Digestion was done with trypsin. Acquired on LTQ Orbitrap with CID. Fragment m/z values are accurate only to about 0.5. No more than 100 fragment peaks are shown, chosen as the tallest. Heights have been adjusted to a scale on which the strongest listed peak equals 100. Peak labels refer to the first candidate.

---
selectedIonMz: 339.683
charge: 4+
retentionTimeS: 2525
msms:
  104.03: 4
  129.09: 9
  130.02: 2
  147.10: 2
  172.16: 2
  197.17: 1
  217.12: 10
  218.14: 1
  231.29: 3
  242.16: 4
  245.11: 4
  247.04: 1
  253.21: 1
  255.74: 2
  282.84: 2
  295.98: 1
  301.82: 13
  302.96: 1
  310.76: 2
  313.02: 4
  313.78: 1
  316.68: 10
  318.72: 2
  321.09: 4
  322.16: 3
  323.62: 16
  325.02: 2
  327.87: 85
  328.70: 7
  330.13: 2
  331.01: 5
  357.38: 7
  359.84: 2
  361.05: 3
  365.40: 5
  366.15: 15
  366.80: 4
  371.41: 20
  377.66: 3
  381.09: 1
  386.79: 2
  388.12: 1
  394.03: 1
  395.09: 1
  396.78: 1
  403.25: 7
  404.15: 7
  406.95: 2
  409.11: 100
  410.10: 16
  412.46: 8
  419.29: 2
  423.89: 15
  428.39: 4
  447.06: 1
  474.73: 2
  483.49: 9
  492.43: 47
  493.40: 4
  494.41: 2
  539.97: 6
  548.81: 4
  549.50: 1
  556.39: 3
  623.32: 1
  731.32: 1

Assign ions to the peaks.
m/z 301.82: y5++
m/z 366.15: y6++ +E
m/z 423.89: y7++ +D
m/z 492.43: y8++ +H
m/z 556.39: y9++ +K
m/z 409.11: y10+++ +I
m/z 245.11: b2 +MI
m/z 255.74: b4++ +KH
m/z 377.66: b6++ +DE
m/z 129.09: y1-H2O
m/z 217.12: a2
m/z 371.41: y9+++ or y3-H2O

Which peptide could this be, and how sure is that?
{"MIKHDEGRIEK": "99%"}